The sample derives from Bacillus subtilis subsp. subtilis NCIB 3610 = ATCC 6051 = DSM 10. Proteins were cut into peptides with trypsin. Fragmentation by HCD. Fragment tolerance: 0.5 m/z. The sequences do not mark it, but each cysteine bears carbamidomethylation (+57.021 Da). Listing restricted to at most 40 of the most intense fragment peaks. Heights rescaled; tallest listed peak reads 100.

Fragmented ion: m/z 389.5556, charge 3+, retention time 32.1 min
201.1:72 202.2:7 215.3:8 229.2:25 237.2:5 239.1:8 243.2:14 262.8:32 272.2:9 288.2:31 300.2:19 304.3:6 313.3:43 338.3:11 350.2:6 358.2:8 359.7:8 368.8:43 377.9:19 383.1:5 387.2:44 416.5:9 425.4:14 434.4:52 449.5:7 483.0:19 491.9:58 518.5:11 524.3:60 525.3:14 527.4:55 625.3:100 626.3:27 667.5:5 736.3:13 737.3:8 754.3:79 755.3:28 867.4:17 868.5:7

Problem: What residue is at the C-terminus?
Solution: R = arginine.

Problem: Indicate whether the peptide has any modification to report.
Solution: Negative.

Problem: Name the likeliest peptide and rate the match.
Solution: {"LADLETHVLR": 0.99}

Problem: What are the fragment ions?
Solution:
ion	m/z
b5-H2O++ or y4++	262.8
y2	288.2
b3	300.2
y5-H2O++	304.3
y5++	313.3
y6++	377.9
y3	387.2
y7++	434.4
y8++	491.9
y4	524.3
y4 M+1	525.3
y9++	527.4
y5	625.3
y5 M+1	626.3
y6	754.3
y6 M+1	755.3
y7	867.4
y7 M+1	868.5

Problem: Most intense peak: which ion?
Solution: The ion y5 accounts for m/z 625.3: the last 5 residues (THVLR), charge 1+.